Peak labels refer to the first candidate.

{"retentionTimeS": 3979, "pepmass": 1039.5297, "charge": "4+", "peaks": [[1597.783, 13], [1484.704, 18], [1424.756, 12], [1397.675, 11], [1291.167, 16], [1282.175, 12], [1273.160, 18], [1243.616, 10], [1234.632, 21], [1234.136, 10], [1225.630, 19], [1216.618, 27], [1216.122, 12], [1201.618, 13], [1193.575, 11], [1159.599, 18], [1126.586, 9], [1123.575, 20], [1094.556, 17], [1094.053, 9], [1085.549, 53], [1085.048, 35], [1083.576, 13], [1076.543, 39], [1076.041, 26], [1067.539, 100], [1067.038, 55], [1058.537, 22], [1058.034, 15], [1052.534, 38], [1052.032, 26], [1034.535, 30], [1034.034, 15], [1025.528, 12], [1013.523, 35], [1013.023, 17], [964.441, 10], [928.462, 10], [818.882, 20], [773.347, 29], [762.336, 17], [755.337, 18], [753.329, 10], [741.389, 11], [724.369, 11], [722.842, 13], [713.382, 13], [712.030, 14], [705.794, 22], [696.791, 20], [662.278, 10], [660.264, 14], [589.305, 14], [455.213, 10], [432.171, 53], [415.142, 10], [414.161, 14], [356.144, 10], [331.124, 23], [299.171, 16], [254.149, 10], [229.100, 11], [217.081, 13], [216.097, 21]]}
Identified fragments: -
Ranking: no peptide assigned

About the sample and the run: The sample: organism: Glycine max; material: soybean protein isolate; extract: alkaline extraction, acid precipitation, soluble at pH 7.2, ultrafiltration 3 kDa. The protease here was trypsin. Acquisition: HCD on Orbitrap Exploris 480.